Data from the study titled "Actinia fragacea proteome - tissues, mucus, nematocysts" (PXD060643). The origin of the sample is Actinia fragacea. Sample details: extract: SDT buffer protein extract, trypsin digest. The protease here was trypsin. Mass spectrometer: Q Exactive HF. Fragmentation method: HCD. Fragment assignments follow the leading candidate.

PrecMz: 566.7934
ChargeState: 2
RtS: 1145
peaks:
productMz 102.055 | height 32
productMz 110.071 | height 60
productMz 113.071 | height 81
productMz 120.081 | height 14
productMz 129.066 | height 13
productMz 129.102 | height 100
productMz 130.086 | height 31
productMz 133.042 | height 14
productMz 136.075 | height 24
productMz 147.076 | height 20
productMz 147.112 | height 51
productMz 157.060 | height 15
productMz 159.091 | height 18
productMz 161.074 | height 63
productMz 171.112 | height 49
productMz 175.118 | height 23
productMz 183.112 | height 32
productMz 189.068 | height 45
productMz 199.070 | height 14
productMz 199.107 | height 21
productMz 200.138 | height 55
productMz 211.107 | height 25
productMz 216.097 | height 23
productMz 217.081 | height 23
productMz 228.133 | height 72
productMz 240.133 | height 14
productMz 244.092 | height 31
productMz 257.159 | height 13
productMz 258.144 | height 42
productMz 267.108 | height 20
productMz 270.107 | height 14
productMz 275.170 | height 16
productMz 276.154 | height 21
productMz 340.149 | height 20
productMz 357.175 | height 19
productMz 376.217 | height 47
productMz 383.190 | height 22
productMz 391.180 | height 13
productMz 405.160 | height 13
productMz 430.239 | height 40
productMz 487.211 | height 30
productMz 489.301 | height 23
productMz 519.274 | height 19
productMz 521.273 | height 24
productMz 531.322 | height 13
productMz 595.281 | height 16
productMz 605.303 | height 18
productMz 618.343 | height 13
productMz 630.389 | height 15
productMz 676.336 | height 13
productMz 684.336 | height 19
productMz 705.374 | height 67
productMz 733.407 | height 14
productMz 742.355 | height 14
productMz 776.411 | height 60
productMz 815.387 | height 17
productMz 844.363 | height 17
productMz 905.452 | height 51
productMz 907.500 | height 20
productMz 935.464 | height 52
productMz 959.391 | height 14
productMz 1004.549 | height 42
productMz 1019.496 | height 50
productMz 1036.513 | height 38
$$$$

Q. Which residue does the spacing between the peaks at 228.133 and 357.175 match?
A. It works out to 129.042, which fits glutamate (E) (residue mass 129.043).

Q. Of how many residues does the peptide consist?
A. Its length is 10 residues.

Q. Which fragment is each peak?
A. [(147.112, "y1"), (275.170, "y2"), (376.217, "y3"), (489.301, "y4"), (618.343, "y5"), (705.374, "y6"), (776.411, "y7"), (905.452, "y8"), (1019.496, "y9"), (228.133, "b2"), (357.175, "b3"), (129.102, "y1-H2O"), (130.086, "y1-NH3"), (257.159, "y2-H2O"), (258.144, "y2-NH3"), (211.107, "b2-NH3"), (340.149, "b3-NH3"), (200.138, "a2"), (102.055, "imm E")]

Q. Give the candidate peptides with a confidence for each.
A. INEASELTQK
Reliability: high